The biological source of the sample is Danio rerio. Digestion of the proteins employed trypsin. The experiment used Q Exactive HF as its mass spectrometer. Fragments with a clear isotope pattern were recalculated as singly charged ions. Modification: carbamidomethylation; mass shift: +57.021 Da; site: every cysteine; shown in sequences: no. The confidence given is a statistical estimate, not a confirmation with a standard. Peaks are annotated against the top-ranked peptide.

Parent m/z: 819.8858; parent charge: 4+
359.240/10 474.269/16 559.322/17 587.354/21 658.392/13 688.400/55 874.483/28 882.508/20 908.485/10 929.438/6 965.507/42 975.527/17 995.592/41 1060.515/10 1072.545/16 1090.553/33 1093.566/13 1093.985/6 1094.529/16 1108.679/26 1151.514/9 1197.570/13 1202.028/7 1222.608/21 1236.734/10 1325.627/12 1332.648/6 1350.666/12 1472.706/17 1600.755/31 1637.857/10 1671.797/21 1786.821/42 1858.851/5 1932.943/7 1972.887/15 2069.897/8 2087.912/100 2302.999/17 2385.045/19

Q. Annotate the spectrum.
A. {"359.24": "y3", "474.27": "y4", "587.35": "y5", "688.40": "y6", "874.48": "y7", "975.53": "y8", "1090.55": "y9", "1060.52": "b9", "1197.57": "b10", "1325.63": "b11", "1472.71": "b12", "1600.76": "b13", "1671.80": "b14", "1786.82": "b15", "929.44": "b16^2", "1972.89": "b17", "2087.91": "b18", "1093.99": "b19^2", "1151.51": "b20^2", "1202.03": "b21^2", "1072.55": "y9-H2O", "2069.90": "b18-H2O", "2385.05": "b21-H2O"}

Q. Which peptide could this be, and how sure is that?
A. TRLEEACSLHQFQADADDVDTWTLDALR
P(correct): 99%
Other candidates: none in contention

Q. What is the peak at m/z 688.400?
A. That's y6 at m/z 688.400, in other words the last 6 residues (TLDALR), charge 1+.